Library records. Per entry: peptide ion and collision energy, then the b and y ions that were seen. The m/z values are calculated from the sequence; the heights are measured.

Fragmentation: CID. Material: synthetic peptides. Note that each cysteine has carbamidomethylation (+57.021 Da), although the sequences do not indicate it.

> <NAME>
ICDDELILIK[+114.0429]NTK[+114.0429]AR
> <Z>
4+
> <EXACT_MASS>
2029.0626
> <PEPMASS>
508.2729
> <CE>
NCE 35
pic 246.156 / 50 y_2
pic 274.122 / 10 b_2
pic 295.174 / 20 y_4^2
pic 352.196 / 40 y_5^2
pic 353.540 / 70 y_7^3
pic 391.235 / 230 y_8^3
pic 428.930 / 240 y_9^3
pic 466.624 / 50 y_10^3
pic 473.265 / 190 y_6^2
pic 488.294 / 150 y_3
pic 529.807 / 440 y_7^2
pic 586.349 / 1000 y_8^2
pic 589.342 / 20 y_4
pic 595.645 / 20 b_13^3
pic 633.218 / 160 b_5
pic 639.667 / 70 y_14^3
pic 642.891 / 300 y_9^2
pic 699.433 / 20 y_10^2
pic 703.385 / 30 y_5
pic 746.303 / 410 b_6
pic 763.954 / 40 y_11^2
pic 859.387 / 150 b_7
pic 972.471 / 30 b_8

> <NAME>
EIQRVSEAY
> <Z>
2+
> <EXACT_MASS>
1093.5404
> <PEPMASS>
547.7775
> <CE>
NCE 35
pic 182.081 / 717 y_1
pic 243.134 / 81 b_2
pic 253.118 / 576 y_2
pic 371.193 / 40 b_3
pic 382.161 / 162 y_3
pic 421.722 / 111 b_7^2
pic 426.714 / 51 y_7^2
pic 457.241 / 1000 b_8^2
pic 469.193 / 333 y_4
pic 483.256 / 40 y_8^2
pic 527.294 / 81 b_4
pic 568.261 / 71 y_5
pic 626.362 / 263 b_5
pic 713.394 / 293 b_6
pic 724.362 / 162 y_6
pic 842.437 / 545 b_7
pic 852.421 / 222 y_7
pic 913.474 / 808 b_8

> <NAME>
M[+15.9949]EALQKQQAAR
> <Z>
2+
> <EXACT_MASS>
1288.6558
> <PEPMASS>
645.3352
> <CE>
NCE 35
pic 277.085 / 143 b_2
pic 317.193 / 71 y_3
pic 348.122 / 357 b_3
pic 445.252 / 286 y_4
pic 461.206 / 143 b_4
pic 471.778 / 71 y_8^2
pic 507.296 / 1000 y_9^2
pic 558.279 / 71 b_10^2
pic 571.817 / 143 y_10^2
pic 573.310 / 643 y_5
pic 589.265 / 214 b_5
pic 701.405 / 500 y_6
pic 829.464 / 500 y_7
pic 845.419 / 71 b_7
pic 942.548 / 286 y_8
pic 1013.585 / 214 y_9
pic 1115.551 / 71 b_10